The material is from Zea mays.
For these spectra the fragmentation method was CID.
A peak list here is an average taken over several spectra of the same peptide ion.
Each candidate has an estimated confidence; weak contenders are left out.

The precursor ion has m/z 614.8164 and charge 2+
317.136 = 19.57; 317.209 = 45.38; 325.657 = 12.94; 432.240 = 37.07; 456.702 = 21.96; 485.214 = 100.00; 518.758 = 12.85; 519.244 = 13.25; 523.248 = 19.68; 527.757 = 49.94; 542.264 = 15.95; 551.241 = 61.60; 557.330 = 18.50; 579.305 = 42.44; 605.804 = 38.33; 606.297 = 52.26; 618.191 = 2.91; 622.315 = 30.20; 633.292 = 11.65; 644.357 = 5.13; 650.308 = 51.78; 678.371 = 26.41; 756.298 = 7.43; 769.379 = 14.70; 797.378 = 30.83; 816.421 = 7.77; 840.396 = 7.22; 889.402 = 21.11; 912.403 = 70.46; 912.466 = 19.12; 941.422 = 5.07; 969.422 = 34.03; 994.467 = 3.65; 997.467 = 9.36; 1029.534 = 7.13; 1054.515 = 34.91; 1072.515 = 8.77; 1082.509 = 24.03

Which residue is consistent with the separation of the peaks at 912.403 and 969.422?
Gap 57.019: glycine (G), residue mass 57.021.

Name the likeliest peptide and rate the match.
RC[+57.0215]PHVFDGIK
Conf.: 99%
Alternative assignments: nothing close

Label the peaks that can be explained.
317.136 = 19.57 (b2); 317.209 = 45.38 (y3); 325.657 = 12.94 (b5++); 432.240 = 37.07 (y4); 456.702 = 21.96 (b7++); 485.214 = 100.00 (b8++); 518.758 = 12.85 (unassigned); 519.244 = 13.25 (unassigned); 523.248 = 19.68 (a4); 527.757 = 49.94 (y9-H2O++); 542.264 = 15.95 (unassigned); 551.241 = 61.60 (b4); 557.330 = 18.50 (unassigned); 579.305 = 42.44 (y5); 605.804 = 38.33 (parent-H2O++); 606.297 = 52.26 (parent-NH3++); 618.191 = 2.91 (unassigned); 622.315 = 30.20 (a5); 633.292 = 11.65 (b5-NH3); 644.357 = 5.13 (unassigned); 650.308 = 51.78 (b5); 678.371 = 26.41 (y6); 756.298 = 7.43 (unassigned); 769.379 = 14.70 (a6); 797.378 = 30.83 (b6); 816.421 = 7.77 (unassigned); 840.396 = 7.22 (unassigned); 889.402 = 21.11 (unassigned); 912.403 = 70.46 (b7); 912.466 = 19.12 (y8); 941.422 = 5.07 (a8); 969.422 = 34.03 (b8); 994.467 = 3.65 (unassigned); 997.467 = 9.36 (unassigned); 1029.534 = 7.13 (unassigned); 1054.515 = 34.91 (y9-H2O); 1072.515 = 8.77 (y9); 1082.509 = 24.03 (b9)

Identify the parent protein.
TRIBOA-glucoside O-methyltransferase BX7 (BX7, B1P123), residues 209 to 218.

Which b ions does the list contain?
b2, b4, b5, b6, b7, b8 and b9.

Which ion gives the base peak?
m/z 485.214, ion b8++, the first 8 residues (RCPHVFDG), charge 2+.